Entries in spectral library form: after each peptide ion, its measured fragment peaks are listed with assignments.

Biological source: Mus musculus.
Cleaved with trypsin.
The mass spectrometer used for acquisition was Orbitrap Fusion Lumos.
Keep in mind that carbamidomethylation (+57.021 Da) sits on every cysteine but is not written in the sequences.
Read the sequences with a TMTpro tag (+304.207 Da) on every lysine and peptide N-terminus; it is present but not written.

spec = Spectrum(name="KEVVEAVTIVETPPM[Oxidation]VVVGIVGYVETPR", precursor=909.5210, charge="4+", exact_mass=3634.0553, peaks=[
    (120.080,7),
    (136.075,6,"imm(Y)"),
    (175.118,4,"y1"),
    (181.586,6),
    (197.128,3),
    (201.122,3,"int(VT)"),
    (230.169,7),
    (244.092,3),
    (245.094,4,"int(PM[Oxidation])"),
    (255.144,3,"y2-NH3"),
    (272.171,6,"y2"),
    (278.149,3),
    (305.213,6,"whole tag"),
    (342.147,12,"int(PPM[Oxidation])"),
    (344.162,3,"int(PM[Oxidation]V)"),
    (373.218,7,"y3"),
    (388.286,3),
    (413.220,10),
    (441.217,13,"int(PPM[Oxidation]V)"),
    (451.318,22),
    (476.285,4),
    (482.964,4),
    (507.272,5),
    (512.288,3),
    (522.356,7),
    (540.283,10,"int(PPM[Oxidation]VV)"),
    (564.402,4),
    (601.329,3,"y5"),
    (670.335,13),
    (718.950,3),
    (755.424,3),
    (764.392,6,"y6"),
    (783.419,21),
    (821.412,25,"y7"),
    (866.558,5,"b2"),
    (889.504,6),
    (896.502,6),
    (920.481,16,"y8"),
    (965.625,10,"b3"),
    (1018.544,4),
    (1033.564,7,"y9"),
    (1064.693,17,"b4"),
    (1090.585,40,"y10"),
    (1189.653,30,"y11"),
    (1193.735,30,"b5"),
    (1222.623,3),
    (1264.772,64,"b6"),
    (1288.725,13,"y12"),
    (1335.848,5,"a7"),
    (1363.840,57,"b7"),
    (1387.790,6,"y13"),
    (1420.867,9),
    (1446.877,100,"b8-H2O"),
    (1464.887,71,"b8"),
    (1549.977,4,"a9"),
    (1559.960,39,"b9-H2O"),
    (1567.878,10,"y15-CH4SO"),
    (1577.972,15,"b9"),
    (1664.932,18,"y16-CH4SO"),
    (1677.038,16,"b10"),
    (1728.926,9,"y16"),
    (1806.082,15,"b11"),
    (1889.115,4,"b12-H2O"),
    (1907.128,6,"b12")
])
How sure: very strong

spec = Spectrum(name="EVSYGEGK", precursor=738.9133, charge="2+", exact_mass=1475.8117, peaks=[
    (110.071,7),
    (120.081,44),
    (136.075,6,"imm(Y)"),
    (147.076,3),
    (157.061,4),
    (173.149,5),
    (175.071,4),
    (175.119,5),
    (175.156,3),
    (176.159,4),
    (181.579,7),
    (202.082,6),
    (204.134,3),
    (207.112,4),
    (223.107,3),
    (230.170,55),
    (232.176,7),
    (235.107,7),
    (248.194,5),
    (279.178,6),
    (289.113,3),
    (304.129,8),
    (305.214,33,"whole tag"),
    (323.224,4),
    (388.287,11),
    (406.261,22,"a1"),
    (434.256,85,"b1"),
    (451.295,3),
    (451.319,72,"y1"),
    (505.329,11,"a2"),
    (508.340,34,"y2"),
    (533.324,37,"b2"),
    (537.279,6),
    (564.403,20),
    (592.360,6,"a3"),
    (602.346,10,"b3-H2O"),
    (620.356,40,"b3"),
    (637.383,8,"y3"),
    (679.429,11),
    (694.404,30,"y4"),
    (702.348,4),
    (715.333,3),
    (755.424,13,"a4"),
    (765.408,5,"b4-H2O"),
    (783.419,11,"b4"),
    (788.380,3),
    (789.378,3),
    (794.455,5),
    (795.458,5),
    (796.461,6),
    (840.439,13,"b5"),
    (857.466,16,"y5"),
    (865.490,4),
    (866.498,7),
    (941.488,4,"a6"),
    (944.497,25,"y6"),
    (969.480,18,"b6"),
    (1026.501,6,"b7"),
    (1043.564,9,"y7"),
    (1044.512,5),
    (1172.608,6),
    (1247.652,7),
    (1302.675,15),
    (1320.690,100)
])
How sure: very strong

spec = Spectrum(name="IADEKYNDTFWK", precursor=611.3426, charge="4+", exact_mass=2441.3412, peaks=[
    (110.071,15),
    (120.081,99,"imm(F)"),
    (136.075,64,"imm(Y)"),
    (144.081,4),
    (159.091,46,"imm(W)"),
    (170.060,10),
    (175.086,7),
    (175.119,15),
    (217.082,4,"int(DT)"),
    (221.128,7),
    (230.077,4,"int(ND)"),
    (230.170,27),
    (232.176,15),
    (274.187,4),
    (278.113,5,"int(YN)"),
    (285.008,5),
    (299.060,4),
    (304.213,9),
    (305.214,56,"whole tag"),
    (323.225,9),
    (355.070,5),
    (356.070,5),
    (362.235,8),
    (388.287,35),
    (390.303,15,"a1"),
    (404.282,7),
    (418.298,37,"b1"),
    (450.317,4),
    (451.299,7),
    (451.319,100,"y1"),
    (453.301,5),
    (469.183,4),
    (481.308,4),
    (489.335,18,"b2"),
    (509.303,11),
    (562.351,4,"int(EK)"),
    (566.325,38),
    (604.362,38,"b3"),
    (607.420,5),
    (620.372,21,"y2-NH3"),
    (637.398,51,"y2"),
    (647.386,13),
    (685.398,17),
    (713.393,17,"b7-NH3++"),
    (733.406,12,"b4"),
    (744.420,4),
    (750.430,8),
    (761.442,7),
    (763.449,10),
    (784.466,9,"y3"),
    (885.508,4,"y4"),
    (918.567,10),
    (1005.572,10),
    (1008.580,9),
    (1064.590,8),
    (1137.711,17,"a5"),
    (1147.695,4,"b5-H2O"),
    (1165.706,66,"b5"),
    (1239.660,7),
    (1300.773,7,"a6"),
    (1328.768,12,"b6"),
    (1381.702,4),
    (1442.813,4,"b7"),
    (1557.836,11,"b8")
])
How sure: very strong